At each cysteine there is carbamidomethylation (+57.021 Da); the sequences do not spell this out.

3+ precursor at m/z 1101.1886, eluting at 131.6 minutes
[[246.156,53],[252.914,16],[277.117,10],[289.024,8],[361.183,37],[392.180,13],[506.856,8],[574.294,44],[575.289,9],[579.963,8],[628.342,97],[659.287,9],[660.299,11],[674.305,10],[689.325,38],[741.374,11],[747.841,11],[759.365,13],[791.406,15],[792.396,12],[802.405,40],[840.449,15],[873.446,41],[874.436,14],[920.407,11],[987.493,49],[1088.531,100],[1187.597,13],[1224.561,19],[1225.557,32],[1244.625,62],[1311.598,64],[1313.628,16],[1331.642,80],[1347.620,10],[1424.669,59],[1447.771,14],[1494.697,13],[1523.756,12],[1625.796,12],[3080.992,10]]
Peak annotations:
246.156,y2
361.183,y3
574.294,y5
689.325,y6
802.405,y7
873.446,y8
987.493,y9
1088.531,y10
1187.597,y11
1244.625,y12
1331.642,y13
741.374,b7
840.449,b8
1347.620,b12
674.305,b12++
1494.697,b13
747.841,b13++
1313.628,y13-H2O
920.407,b16-H2O++
277.117,int. FE
First choice: VGPETEKVYNDDFFESLSGVTNALDNVDAR 99%
PTMs: none | Calculated monoisotopic mass: 3300.5422 Da | Explained intensity: 59% | Cleavages seen: 15 of 29 | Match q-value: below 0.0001 | Taxon: Nematostella vectensis

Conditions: This one is from Nematostella vectensis. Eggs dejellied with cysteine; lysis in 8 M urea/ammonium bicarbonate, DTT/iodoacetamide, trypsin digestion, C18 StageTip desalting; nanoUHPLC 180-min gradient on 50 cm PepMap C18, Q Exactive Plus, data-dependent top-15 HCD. Protease for the digest: trypsin. Peptide fragmentation: HCD.